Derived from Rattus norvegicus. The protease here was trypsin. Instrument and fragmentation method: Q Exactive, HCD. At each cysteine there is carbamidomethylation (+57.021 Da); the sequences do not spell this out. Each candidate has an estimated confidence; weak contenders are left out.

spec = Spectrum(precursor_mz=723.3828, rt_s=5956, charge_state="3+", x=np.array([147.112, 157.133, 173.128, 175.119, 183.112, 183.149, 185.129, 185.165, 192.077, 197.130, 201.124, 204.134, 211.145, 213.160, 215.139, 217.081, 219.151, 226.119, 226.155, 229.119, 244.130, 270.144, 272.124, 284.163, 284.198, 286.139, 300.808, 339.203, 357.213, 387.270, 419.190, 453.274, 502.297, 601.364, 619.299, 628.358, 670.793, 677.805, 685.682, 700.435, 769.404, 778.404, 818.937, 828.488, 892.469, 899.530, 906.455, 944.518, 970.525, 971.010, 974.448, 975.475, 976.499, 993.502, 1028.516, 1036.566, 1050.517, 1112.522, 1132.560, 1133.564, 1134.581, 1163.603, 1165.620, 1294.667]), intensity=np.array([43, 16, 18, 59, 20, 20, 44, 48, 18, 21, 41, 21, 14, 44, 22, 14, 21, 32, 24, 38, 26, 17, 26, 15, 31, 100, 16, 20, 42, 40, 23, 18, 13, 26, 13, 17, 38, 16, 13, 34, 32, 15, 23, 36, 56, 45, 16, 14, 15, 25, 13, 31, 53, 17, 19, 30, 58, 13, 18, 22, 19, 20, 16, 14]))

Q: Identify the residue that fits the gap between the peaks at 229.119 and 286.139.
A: Spacing 57.020 -> glycine (G), residue mass 57.021.

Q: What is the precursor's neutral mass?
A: 2167.127 Da = 3 × (m/z − 1.00728).

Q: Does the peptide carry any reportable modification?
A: Yes, the following: deamidation on N2.

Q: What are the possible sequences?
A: IN(+0.98)GVFVDKEEHAQVVDLVR
Certainty: high, 95%

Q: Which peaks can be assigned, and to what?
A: y1 = 175.119 | y3 = 387.270 | y4 = 502.297 | y5 = 601.364 | y6 = 700.435 | y7 = 828.488 | y8 = 899.530 | y10 = 1165.620 | y11 = 1294.667 | y13^2+ = 769.404 | y14^2+ = 818.937 | y15^2+ = 892.469 | y17^2+ = 970.525 | b2 = 229.119 | b3 = 286.139 | b10 = 1132.560 | a2 = 201.124 | int(N(+0.98)GV) = 272.124 | int(N(+0.98)GVF) = 419.190 | b10 M+1 = 1133.564

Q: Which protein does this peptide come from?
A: Na(+)/H(+) exchange regulatory cofactor NHE-RF3 (Pdzk1, Q9JJ40), residues 58 to 76.

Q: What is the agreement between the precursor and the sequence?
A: The theoretical value, m/z 723.3831, yields a relative error of -0.4 ppm.